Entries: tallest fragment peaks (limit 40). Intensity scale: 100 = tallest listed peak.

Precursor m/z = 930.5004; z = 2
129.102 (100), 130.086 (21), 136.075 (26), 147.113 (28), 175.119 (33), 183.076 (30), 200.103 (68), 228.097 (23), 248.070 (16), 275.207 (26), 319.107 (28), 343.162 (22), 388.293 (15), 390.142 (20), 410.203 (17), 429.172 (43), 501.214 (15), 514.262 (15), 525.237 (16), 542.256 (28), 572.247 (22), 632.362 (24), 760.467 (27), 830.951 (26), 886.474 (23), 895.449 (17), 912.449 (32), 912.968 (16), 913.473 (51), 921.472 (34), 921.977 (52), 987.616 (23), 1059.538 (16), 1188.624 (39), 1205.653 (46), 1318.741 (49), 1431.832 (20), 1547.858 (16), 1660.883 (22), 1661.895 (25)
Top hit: AQNDLIW(+31.99)NIKDELKK
Match probability: 85%
Other candidates: other (confidence 15%)
Modified residues: dioxidation on W7 | Calculated monoisotopic mass: 1858.9789 Da | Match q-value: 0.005 | Protein match: Poly [ADP-ribose] polymerase 1 (PARP1, P09874) | Residues: 240-254 | Precursor neutral mass: 1858.986 Da
Identified fragments: 129.10 -> y1-H2O+, 130.09 -> y1-NH3+, 147.11 -> y1+, 183.08 -> b2-NH3+, 200.10 -> b2+, 275.21 -> y2+, 343.16 -> int NDL, 388.29 -> y3+, 429.17 -> b4+, 514.26 -> a5+, 525.24 -> b5-NH3+, 542.26 -> b5+, 632.36 -> y5+, 760.47 -> y6+, 830.95 -> y13++, 886.47 -> y14-NH3++, 921.98 -> precursor-NH3++, 1188.62 -> y9-NH3+, 1205.65 -> y9+, 1318.74 -> y10+, 1431.83 -> y11+, 1660.88 -> y13+, 1661.90 -> y13+ isotope

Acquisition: The sample comes from Homo sapiens. The study searches for proteins that bind cFeimin in human skeletal muscle cells. Flag-tagged cFeimin was overexpressed by adenoviral infection in HSkMC cells, pulled down with anti-Flag beads after 48 h of differentiation, and two SDS-PAGE gel regions were analysed by mass spectrometry. Sample details: strain: HSkMC; material: skeletal muscle cells; genotype: overexpression of Flag-tagged cFeimin; treatment: adenoviral infection; bait Flag-cFeimin; time: 48 h differentiation; extract: anti-Flag (DYKDDDK) agarose pull-down; fraction: gel region 75-150 kDa. The protease used was trypsin. Measured on Orbitrap Fusion (HCD).